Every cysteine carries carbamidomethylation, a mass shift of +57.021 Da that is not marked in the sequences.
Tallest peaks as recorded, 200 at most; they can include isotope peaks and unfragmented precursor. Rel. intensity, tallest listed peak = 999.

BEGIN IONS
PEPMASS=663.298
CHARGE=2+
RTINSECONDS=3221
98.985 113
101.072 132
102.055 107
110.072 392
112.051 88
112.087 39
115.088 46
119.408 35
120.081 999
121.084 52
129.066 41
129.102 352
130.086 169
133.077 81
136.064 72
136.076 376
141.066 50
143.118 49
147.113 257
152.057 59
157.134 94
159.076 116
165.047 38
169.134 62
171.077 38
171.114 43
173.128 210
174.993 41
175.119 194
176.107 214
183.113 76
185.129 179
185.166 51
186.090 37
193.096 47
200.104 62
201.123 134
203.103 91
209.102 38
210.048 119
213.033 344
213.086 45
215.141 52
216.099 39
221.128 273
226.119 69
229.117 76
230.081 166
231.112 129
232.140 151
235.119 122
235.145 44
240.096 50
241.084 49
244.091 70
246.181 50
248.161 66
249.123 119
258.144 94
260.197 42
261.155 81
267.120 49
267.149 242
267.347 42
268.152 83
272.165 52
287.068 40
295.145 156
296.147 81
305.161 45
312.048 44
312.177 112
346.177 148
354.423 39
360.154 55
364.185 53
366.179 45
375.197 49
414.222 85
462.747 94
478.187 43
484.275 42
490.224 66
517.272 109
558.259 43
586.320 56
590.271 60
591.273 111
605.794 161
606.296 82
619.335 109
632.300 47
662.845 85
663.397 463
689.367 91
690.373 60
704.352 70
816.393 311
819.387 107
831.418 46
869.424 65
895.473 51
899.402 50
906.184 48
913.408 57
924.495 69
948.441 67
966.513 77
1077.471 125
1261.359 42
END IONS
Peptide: FTEEDLTDNNK (99%)
Formula: C55H84N14O24
Explained intensity: 27%
Cleavages seen: 9 of 10
Protein: Beta-lactamase-related domain-containing protein (lact-5, Q18384)
Location: 160-170
Species: Caenorhabditis elegans
Marked peaks: y1 at 147.11; y2 at 261.16; y3 at 375.20; y4 at 490.22; y5 at 591.27; y6 at 704.35; y7 at 819.39; y8 at 948.44; y9 at 1077.47; b2 at 249.12; y1-H2O at 129.10; y1-NH3 at 130.09; b2-H2O at 231.11; b3-H2O at 360.15; a2 at 221.13; imm E at 102.06; imm F at 120.08; imm F isotope at 121.08

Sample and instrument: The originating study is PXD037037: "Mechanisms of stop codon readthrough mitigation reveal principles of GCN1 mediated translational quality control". Species listed for the study: Caenorhabditis elegans and Homo sapiens. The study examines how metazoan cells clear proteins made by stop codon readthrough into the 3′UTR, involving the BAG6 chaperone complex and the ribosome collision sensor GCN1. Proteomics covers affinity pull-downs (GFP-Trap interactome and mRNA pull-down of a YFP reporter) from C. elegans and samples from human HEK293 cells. Digest: trypsin. The spectra come from Q Exactive HF, and fragmentation was by HCD.